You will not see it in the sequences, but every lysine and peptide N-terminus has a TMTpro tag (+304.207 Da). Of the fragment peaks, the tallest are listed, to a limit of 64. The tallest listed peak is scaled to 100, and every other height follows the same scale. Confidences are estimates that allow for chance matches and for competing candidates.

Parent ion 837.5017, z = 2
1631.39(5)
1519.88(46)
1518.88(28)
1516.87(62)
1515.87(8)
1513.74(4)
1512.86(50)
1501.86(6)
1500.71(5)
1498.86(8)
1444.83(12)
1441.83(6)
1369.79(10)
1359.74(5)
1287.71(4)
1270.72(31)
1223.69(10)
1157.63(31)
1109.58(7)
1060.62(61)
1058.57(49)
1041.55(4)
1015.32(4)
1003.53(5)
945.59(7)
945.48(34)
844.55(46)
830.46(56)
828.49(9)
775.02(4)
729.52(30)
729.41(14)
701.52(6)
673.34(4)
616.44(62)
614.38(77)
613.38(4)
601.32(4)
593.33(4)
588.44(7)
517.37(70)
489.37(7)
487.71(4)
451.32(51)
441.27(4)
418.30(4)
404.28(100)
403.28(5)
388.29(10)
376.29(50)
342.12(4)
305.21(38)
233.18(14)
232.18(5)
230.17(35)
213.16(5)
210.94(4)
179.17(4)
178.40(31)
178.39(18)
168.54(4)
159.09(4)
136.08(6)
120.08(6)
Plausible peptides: {"VLVLDTDYK": "99%"}
Chemical formula: C65[13C]14H130N12[15N]4O22; Calculated monoisotopic mass: 1672.9897 Da; Precursor mass error: -0.5 ppm; Explained intensity: 66%; Bond coverage: 8 of 8; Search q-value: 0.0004; Protein match: Beta-lactoglobulin (LGB, P02754)
Matched peaks:
451.32	y1
614.38	y2
729.41	y3
830.46	y4
945.48	y5
1058.57	y6
1157.63	y7
1270.72	y8
404.28	b1
517.37	b2
616.44	b3
729.52	b4
844.55	b5
945.59	b6
1060.62	b7
1223.69	b8
376.29	a1
489.37	a2
588.44	a3
701.52	a4
828.49	parent-H2O^2+
213.16	internal-LV
441.27	internal-LVLD
136.08	immonium Y
305.21	cleaved tag

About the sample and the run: Sample: Saccharomyces cerevisiae. The proteins had been digested by trypsin. Fragmented using HCD.